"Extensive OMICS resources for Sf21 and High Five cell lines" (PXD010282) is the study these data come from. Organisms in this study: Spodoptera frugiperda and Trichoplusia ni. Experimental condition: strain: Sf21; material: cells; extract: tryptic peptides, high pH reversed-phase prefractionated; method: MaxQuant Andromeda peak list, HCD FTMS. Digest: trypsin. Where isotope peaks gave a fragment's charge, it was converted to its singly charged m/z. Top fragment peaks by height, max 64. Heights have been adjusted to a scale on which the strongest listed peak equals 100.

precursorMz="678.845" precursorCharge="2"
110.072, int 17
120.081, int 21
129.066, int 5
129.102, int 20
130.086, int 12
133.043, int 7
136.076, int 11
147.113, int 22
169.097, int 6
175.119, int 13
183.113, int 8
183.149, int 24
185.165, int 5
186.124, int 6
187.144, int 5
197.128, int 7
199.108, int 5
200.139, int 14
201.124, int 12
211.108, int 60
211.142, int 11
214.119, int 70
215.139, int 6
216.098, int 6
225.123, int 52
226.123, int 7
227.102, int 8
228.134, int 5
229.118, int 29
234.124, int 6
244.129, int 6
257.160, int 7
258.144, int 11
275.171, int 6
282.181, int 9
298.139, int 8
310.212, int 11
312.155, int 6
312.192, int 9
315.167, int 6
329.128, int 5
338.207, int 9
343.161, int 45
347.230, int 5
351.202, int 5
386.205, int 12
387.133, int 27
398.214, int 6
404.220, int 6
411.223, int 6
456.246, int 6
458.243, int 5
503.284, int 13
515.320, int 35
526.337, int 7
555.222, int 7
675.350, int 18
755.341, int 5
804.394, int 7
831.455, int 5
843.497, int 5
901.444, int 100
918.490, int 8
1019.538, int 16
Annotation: 147.11 = y(1) +K, 347.23 = y(3) +SL, 515.32 = y(5) +PA, 675.35 = y(6) +C[+57.0215], 804.39 = y(7) +E, 901.44 = y(8) +P, 229.12 = b(2) +[+42.0106]-SV, 343.16 = b(3) +N, 456.25 = b(4) +I, 129.10 = y(1)-H2O, 130.09 = y(1)-NH3, 211.11 = b(2)-H2O, 201.12 = a(2), 315.17 = a(3), 329.13 = int(C[+57.0215]PA), 387.13 = int(PEC[+57.0215]), 555.22 = int(PEC[+57.0215]PA), 133.04 = C(cam) immonium
Likeliest peptide: [+42.0106]-SVNIPEC[+57.0215]PASLK
Confidence: 99%
Could also be: none found
Molecular formula: C58H97N15O20S; Theoretical neutral mass: 1355.6755 Da; Matched intensity: 46%; Bonds covered: 8 of 11; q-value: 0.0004; Precursor neutral mass: 1355.675 Da; Order not fixed by the main ion series: S1-V2, P8-A9, S10-L11